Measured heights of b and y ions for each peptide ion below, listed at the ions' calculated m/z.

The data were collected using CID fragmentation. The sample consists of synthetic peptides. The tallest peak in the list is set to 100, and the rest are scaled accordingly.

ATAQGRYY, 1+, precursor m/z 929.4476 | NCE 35
1) 345.145(4%) = y2
2) 372.188(6%) = b4
3) 429.209(4%) = b5
4) 501.246(4%) = y3
5) 558.267(9%) = y4
6) 585.310(100%) = b6
7) 686.326(10%) = y5
8) 748.374(39%) = b7
9) 757.363(12%) = y6
10) 858.410(3%) = y7

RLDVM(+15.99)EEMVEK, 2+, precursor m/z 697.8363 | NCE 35
1) 270.192(5%) = b2
2) 276.155(22%) = y2
3) 316.165(1%) = b5^2+
4) 318.157(1%) = y5^2+
5) 375.224(15%) = y3
6) 380.687(3%) = b6^2+
7) 382.678(1%) = y6^2+
8) 385.219(45%) = b3
9) 445.208(10%) = b7^2+
10) 456.196(10%) = y7^2+
11) 484.288(11%) = b4
12) 505.730(3%) = y8^2+
13) 506.264(45%) = y4
14) 510.728(10%) = b8^2+
15) 560.262(9%) = b9^2+
16) 563.244(2%) = y9^2+
17) 631.323(19%) = b5
18) 635.307(33%) = y5
19) 760.366(29%) = b6
20) 764.349(6%) = y6
21) 889.408(70%) = b7
22) 911.385(6%) = y7
23) 1010.453(36%) = y8
24) 1020.449(72%) = b8
25) 1119.517(100%) = b9
26) 1125.480(6%) = y9
27) 1238.564(2%) = y10
28) 1248.560(71%) = b10

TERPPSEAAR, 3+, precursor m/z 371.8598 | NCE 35
1) 159.100(2%) = y3^2+
2) 175.119(2%) = y1
3) 231.098(17%) = b2
4) 242.629(1%) = b4^2+
5) 246.156(3%) = y2
6) 267.138(1%) = y5^2+
7) 291.156(2%) = b5^2+
8) 315.664(1%) = y6^2+
9) 317.193(10%) = y3
10) 334.672(8%) = b6^2+
11) 364.190(4%) = y7^2+
12) 387.199(1%) = b3
13) 399.193(6%) = b7^2+
14) 434.712(3%) = b8^2+
15) 442.241(100%) = y8^2+
16) 446.236(9%) = y4
17) 470.230(1%) = b9^2+
18) 484.251(2%) = b4
19) 506.762(39%) = y9^2+
20) 533.268(5%) = y5
21) 630.321(1%) = y6
22) 668.336(2%) = b6
23) 727.373(1%) = y7
24) 797.379(1%) = b7

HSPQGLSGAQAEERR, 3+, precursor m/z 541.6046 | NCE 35
1) 166.114(4%) = y2^2+
2) 175.119(1%) = y1
3) 225.098(12%) = b2
4) 230.635(2%) = y3^2+
5) 254.119(1%) = b5^2+
6) 295.156(1%) = y4^2+
7) 322.151(1%) = b3
8) 331.220(1%) = y2
9) 354.177(1%) = b7^2+
10) 394.704(1%) = y6^2+
11) 418.206(1%) = b9^2+
12) 450.210(1%) = b4
13) 458.733(1%) = y8^2+
14) 460.263(1%) = y3
15) 482.236(1%) = b10^2+
16) 502.249(1%) = y9^2+
17) 507.231(1%) = b5
18) 558.791(1%) = y10^2+
19) 582.276(1%) = b12^2+
20) 587.302(2%) = y11^2+
21) 589.305(1%) = y4
22) 620.315(1%) = b6
23) 651.331(2%) = y12^2+
24) 660.342(1%) = y5
25) 699.858(100%) = y13^2+
26) 707.347(1%) = b7
27) 724.847(2%) = b14^2+
28) 743.374(24%) = y14^2+
29) 764.369(1%) = b8
30) 788.401(1%) = y6
31) 835.406(1%) = b9
32) 859.438(1%) = y7
33) 916.460(1%) = y8
34) 963.464(1%) = b10
35) 1034.501(1%) = b11
36) 1163.544(1%) = b12
37) 1173.597(1%) = y11
38) 1292.587(1%) = b13

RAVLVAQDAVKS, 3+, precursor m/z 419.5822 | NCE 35
1) 164.111(1%) = b3^2+
2) 167.110(1%) = y3^2+
3) 228.146(2%) = b2
4) 234.145(18%) = y2
5) 260.142(3%) = y5^2+
6) 270.187(11%) = b5^2+
7) 305.705(44%) = b6^2+
8) 324.172(14%) = y6^2+
9) 327.214(3%) = b3
10) 333.213(11%) = y3
11) 359.690(27%) = y7^2+
12) 369.735(20%) = b7^2+
13) 404.250(17%) = y4
14) 409.224(3%) = y8^2+
15) 427.248(7%) = b8^2+
16) 440.298(24%) = b4
17) 462.767(31%) = b9^2+
18) 512.301(52%) = b10^2+
19) 515.301(11%) = y10^2+
20) 519.277(27%) = y5
21) 539.366(43%) = b5
22) 550.819(6%) = y11^2+
23) 576.348(100%) = b11^2+
24) 610.404(13%) = b6
25) 647.336(14%) = y6
26) 718.373(10%) = y7
27) 738.462(4%) = b7
28) 817.441(1%) = y8
29) 853.489(1%) = b8
30) 924.526(7%) = b9
31) 1023.595(16%) = b10

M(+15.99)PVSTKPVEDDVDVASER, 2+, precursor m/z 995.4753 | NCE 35
1) 304.162(1%) = y2
2) 344.164(4%) = b3
3) 391.194(2%) = y3
4) 431.196(2%) = b4
5) 462.231(3%) = y4
6) 493.255(1%) = b9^2+
7) 503.228(1%) = y9^2+
8) 532.244(2%) = b5
9) 561.299(20%) = y5
10) 608.282(1%) = b11^2+
11) 617.283(1%) = y11^2+
12) 657.816(1%) = b12^2+
13) 660.339(7%) = b6
14) 665.810(1%) = y12^2+
15) 676.326(3%) = y6
16) 715.329(1%) = b13^2+
17) 729.857(2%) = y13^2+
18) 757.391(1%) = b7
19) 764.864(1%) = b14^2+
20) 775.394(12%) = y7
21) 780.381(1%) = y14^2+
22) 823.897(16%) = y15^2+
23) 843.898(1%) = b16^2+
24) 856.460(1%) = b8
25) 873.431(11%) = y16^2+
26) 890.421(13%) = y8
27) 908.419(1%) = b17^2+
28) 921.958(3%) = y17^2+
29) 985.502(2%) = b9
30) 1005.448(6%) = y9
31) 1100.529(5%) = b10
32) 1134.491(5%) = y10
33) 1215.556(5%) = b11
34) 1233.559(2%) = y11
35) 1314.625(1%) = b12
36) 1330.612(100%) = y12
37) 1429.651(9%) = b13
38) 1458.707(8%) = y13
39) 1528.720(2%) = b14
40) 1559.755(5%) = y14
41) 1599.757(1%) = b15
42) 1646.787(12%) = y15
43) 1686.789(1%) = b16
44) 1745.855(1%) = y16
45) 1815.832(1%) = b17
46) 1842.908(1%) = y17

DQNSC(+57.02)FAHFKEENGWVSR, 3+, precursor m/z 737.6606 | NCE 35
1) 244.093(8%) = b2
2) 262.151(2%) = y2
3) 358.136(2%) = b3
4) 361.219(4%) = y3
5) 424.206(1%) = y7^2+
6) 445.168(3%) = b4
7) 488.728(1%) = y8^2+
8) 547.299(3%) = y4
9) 552.775(7%) = y9^2+
10) 554.219(1%) = b9^2+
11) 604.320(12%) = y5
12) 605.198(5%) = b5
13) 618.267(3%) = b10^2+
14) 626.309(19%) = y10^2+
15) 682.788(5%) = b11^2+
16) 694.839(34%) = y11^2+
17) 718.363(12%) = y6
18) 730.357(12%) = y12^2+
19) 747.309(1%) = b12^2+
20) 752.267(1%) = b6
21) 803.892(18%) = y13^2+
22) 804.331(18%) = b13^2+
23) 823.304(2%) = b7
24) 847.406(10%) = y7
25) 883.907(26%) = y14^2+
26) 927.423(50%) = y15^2+
27) 960.363(6%) = b8
28) 976.448(30%) = y8
29) 984.445(100%) = y16^2+
30) 1018.931(1%) = b17^2+
31) 1048.474(1%) = y17^2+
32) 1104.543(2%) = y9
33) 1107.431(3%) = b9
34) 1235.526(1%) = b10
35) 1251.612(2%) = y10
36) 1364.569(1%) = b11
37) 1388.671(1%) = y11
38) 1459.708(1%) = y12
39) 1493.611(1%) = b12
40) 1607.654(1%) = b13
41) 1664.676(1%) = b14

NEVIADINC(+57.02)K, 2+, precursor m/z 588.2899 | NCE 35
1) 244.093(28%) = b2
2) 307.143(2%) = y2
3) 325.152(2%) = y5^2+
4) 343.161(70%) = b3
5) 417.213(1%) = y7^2+
6) 421.186(19%) = y3
7) 456.245(32%) = b4
8) 466.747(2%) = y8^2+
9) 527.282(12%) = b5
10) 531.268(1%) = y9^2+
11) 534.270(8%) = y4
12) 642.309(6%) = b6
13) 649.297(24%) = y5
14) 720.334(74%) = y6
15) 755.393(13%) = b7
16) 833.419(100%) = y7
17) 869.436(2%) = b8
18) 932.487(56%) = y8
19) 1029.467(4%) = b9
20) 1061.530(1%) = y9

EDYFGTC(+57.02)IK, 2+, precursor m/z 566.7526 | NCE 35
1) 245.077(4%) = b2
2) 260.197(2%) = y2
3) 261.141(1%) = y4^2+
4) 363.186(5%) = y6^2+
5) 408.140(6%) = b3
6) 420.228(22%) = y3
7) 444.718(11%) = y7^2+
8) 502.231(1%) = y8^2+
9) 521.275(14%) = y4
10) 555.209(5%) = b4
11) 578.297(100%) = y5
12) 612.230(1%) = b5
13) 713.278(1%) = b6
14) 725.365(38%) = y6
15) 873.308(1%) = b7
16) 888.428(10%) = y7
17) 986.392(3%) = b8
18) 1003.455(1%) = y8